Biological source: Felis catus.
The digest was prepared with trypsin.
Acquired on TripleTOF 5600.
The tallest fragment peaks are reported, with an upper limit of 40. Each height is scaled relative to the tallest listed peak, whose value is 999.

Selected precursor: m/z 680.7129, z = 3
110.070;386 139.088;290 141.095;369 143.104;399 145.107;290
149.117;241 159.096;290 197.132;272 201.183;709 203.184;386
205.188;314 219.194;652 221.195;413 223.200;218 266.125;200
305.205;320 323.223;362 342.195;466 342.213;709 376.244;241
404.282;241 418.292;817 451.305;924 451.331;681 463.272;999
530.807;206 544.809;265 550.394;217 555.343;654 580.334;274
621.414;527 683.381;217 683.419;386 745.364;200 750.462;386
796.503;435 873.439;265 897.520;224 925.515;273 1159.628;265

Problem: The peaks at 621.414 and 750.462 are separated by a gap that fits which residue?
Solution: The difference is 129.048, which corresponds to glutamate (E), residue mass 129.043.

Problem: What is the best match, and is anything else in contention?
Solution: [+304.2054]-IHQIEYAMEAVK[+304.2054] (firm)

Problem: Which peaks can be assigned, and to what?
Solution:
- b5^2, 463.272
- b1, 418.292
- b3^2, 342.213
- y3, 621.414
- b4, 796.503
- immonium H, 110.070
- b3, 683.419
- y4, 750.462
- b7^2, 580.334
- b6^2, 544.809
- b7, 1159.628
- y2, 550.394

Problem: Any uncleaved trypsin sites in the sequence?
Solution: No site was missed.

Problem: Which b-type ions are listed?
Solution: b1, b3, b4, b5, b6 and b7.

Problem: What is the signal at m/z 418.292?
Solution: The peak at m/z 418.292 is b1: the first residue (I), charge 1+.